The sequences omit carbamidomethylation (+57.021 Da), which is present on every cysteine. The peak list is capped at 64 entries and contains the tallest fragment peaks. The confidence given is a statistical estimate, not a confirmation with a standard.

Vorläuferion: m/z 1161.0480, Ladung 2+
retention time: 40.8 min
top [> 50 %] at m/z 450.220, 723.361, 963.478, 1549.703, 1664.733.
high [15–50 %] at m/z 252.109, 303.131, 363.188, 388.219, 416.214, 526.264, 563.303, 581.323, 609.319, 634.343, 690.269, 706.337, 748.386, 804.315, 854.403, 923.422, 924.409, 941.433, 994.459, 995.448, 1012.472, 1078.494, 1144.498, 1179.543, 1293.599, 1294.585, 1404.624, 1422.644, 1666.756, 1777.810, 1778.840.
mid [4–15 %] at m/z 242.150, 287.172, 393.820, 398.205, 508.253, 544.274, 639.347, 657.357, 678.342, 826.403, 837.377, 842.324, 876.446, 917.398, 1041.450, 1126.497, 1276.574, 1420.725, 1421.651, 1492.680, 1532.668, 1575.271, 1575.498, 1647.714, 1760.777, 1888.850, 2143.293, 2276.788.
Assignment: TSGGIQLDGAQNTDSQNALSSEK (secure)
Mods: none
Molecular formula: C92H153N29O41
Monoisotopic mass: 2320.0779 Da
Mass error: +1.5 ppm
Backbone bonds with an ion: 17 of 22
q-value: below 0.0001
Measured neutral mass: 2320.081 Da
Residues whose order the peaks leave open: T1-G4, S21-K23
Fragment matches: 1549.703 = y15 | 1664.733 = y16 | 450.220 = y4 | 963.478 = y9 | 1404.624 = y13-NH3 | 1078.494 = y10 | 1293.599 = y12 | 563.303 = y5 | 1179.543 = y11 | 634.343 = y6 | 303.131 = b4 | 388.219 = a5 | 363.188 = y3 | 1777.810 = y17 | 416.214 = b5 | 748.386 = y7 | 526.264 = b6-H2O | 398.205 = b5-H2O | 1888.850 = y18-NH3 | 1647.714 = y16-NH3 | 1421.651 = y13 | 544.274 = b6 | 1276.574 = y12-NH3 | 1492.680 = y14 | 639.347 = b7-H2O | 242.150 = internal-IQ | 1532.668 = y15-NH3 | 876.446 = y8 | 657.357 = b7 | 1760.777 = y17-NH3

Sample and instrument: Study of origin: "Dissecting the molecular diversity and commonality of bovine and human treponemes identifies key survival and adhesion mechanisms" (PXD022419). Experimental condition: organism: Treponema phagedenis; material: cell pellet. The digest was prepared with trypsin. Note that the instrument was Q Exactive.